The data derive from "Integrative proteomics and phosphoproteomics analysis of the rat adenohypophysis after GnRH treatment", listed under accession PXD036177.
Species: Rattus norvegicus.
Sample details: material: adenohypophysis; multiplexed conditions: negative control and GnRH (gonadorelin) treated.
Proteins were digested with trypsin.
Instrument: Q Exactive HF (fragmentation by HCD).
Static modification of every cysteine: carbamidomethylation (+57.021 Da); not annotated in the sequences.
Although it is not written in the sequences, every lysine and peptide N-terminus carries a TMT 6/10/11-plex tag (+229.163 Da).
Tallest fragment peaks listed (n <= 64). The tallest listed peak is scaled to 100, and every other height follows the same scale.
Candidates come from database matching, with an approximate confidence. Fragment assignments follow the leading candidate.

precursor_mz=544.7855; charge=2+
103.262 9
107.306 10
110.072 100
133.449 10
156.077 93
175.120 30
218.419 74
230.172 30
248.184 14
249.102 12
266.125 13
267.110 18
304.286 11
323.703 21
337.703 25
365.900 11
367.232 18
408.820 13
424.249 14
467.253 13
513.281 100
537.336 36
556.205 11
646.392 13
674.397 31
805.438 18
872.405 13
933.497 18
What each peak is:
y1: 156.077
b1: 367.232
b2: 424.249
b3: 537.336
b4: 674.397
b4++: 337.703
b5: 805.438
b6: 933.497
b6++: 467.253
y2-H2O: 266.125
y2-NH3: 267.110
imm. H: 110.072
whole tag: 230.172
Leading candidate: HGIHMQH (near certain)
Calculated mass: 1087.5548 Da; Precursor mass error: +1.5 ppm; Matched intensity: 55%; Backbone bonds with an ion: 6 of 6; Source protein: Low molecular weight phosphotyrosine protein phosphatase (Acp1, P41498); Protein positions: 67-73; Protein's organism: Rattus norvegicus; Peptide ends: one end was not made by the enzyme; Order taken from the database: none